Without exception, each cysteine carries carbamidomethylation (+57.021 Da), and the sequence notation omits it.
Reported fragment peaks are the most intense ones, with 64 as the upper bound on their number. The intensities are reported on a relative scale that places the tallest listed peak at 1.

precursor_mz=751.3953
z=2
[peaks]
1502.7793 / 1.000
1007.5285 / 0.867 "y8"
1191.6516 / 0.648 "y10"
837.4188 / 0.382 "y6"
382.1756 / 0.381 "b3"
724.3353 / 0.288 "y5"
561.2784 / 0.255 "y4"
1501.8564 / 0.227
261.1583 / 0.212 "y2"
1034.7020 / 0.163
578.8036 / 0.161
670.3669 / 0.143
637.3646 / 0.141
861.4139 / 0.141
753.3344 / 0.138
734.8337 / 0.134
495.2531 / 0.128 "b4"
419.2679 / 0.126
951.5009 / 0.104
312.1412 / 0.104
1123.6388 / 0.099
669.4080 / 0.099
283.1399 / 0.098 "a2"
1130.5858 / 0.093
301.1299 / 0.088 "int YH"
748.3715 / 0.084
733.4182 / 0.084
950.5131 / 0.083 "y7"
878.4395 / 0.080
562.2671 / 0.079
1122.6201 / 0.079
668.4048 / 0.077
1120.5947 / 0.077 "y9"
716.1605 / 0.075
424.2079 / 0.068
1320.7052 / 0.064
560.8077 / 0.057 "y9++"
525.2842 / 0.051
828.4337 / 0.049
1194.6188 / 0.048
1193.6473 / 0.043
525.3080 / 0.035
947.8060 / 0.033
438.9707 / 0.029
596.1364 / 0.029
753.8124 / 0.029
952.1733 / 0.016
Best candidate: YFALGLLYHYNK
Confidence: confident
Modifications: none | Chemical formula: C75H104N16O17 | Calculated mass: 1500.7765 Da | Matched intensity: 48% | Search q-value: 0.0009 | From protein: Transforming growth factor-beta receptor-associated protein 1 (Tgfbrap1, Q3UR70) | Taxon: Mus musculus | Neutral mass: 1500.776 Da | Residues the ladder does not order: Y1-F2, H9-Y10, N11-K12

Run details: Taxon: Mus musculus. Sample details: material: kidney. Protein cleavage by trypsin. What were the spectra measured on? timsTOF Pro. Charge deconvolution was applied to those fragments whose charge was readable.